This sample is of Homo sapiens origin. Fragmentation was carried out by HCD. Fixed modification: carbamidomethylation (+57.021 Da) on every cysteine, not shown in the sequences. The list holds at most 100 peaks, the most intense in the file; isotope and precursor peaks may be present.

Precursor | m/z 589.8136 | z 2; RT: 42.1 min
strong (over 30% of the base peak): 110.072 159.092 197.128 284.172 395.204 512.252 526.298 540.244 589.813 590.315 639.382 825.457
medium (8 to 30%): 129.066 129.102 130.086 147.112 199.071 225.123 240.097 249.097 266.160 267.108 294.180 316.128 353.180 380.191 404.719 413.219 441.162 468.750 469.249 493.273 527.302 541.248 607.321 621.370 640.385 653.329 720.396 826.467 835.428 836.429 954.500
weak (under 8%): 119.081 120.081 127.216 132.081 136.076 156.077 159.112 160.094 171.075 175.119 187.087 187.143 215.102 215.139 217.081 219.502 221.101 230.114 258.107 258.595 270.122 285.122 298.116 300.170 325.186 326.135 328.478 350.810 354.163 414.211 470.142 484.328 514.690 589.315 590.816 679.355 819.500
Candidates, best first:
  [-17.0265]-QIEWLIEHK (0.99)
Modifications: cyclisation to pyroglutamate on the N-terminus | Precursor mass error: -0.4 ppm | Matched intensity: 78% | Backbone bonds with an ion: 7 of 8 | Organism: Homo sapiens
Peak identities: 110.072 (imm H), 129.102 (y1-H2O), 130.086 (y1-NH3), 147.112 (y1), 159.092 (imm W), 160.094 (imm W iso1), 197.128 (a2), 225.123 (b2), 249.097 (int EH-H2O), 266.160 (y2-H2O), 267.108 (int EH), 284.172 (y2), 298.116 (int EW-H2O), 300.170 (int WL), 316.128 (int EW), 354.163 (b3), 380.191 (int IEH), 395.204 (y3-H2O), 404.719 (y6-NH3++), 413.219 (y3), 468.750 (y7-H2O++), 469.249 (y7-H2O++ iso1), 493.273 (int LIEH), 512.252 (a4), 526.298 (y4), 527.302 (y4 iso1), 540.244 (b4), 541.248 (b4 iso1), 589.813 (prec++), 590.315 (prec++ iso1), 590.816 (prec++ iso2), 621.370 (y5-H2O), 639.382 (y5), 640.385 (y5 iso1), 653.329 (b5), 825.457 (y6), 826.467 (y6 iso1), 954.500 (y7)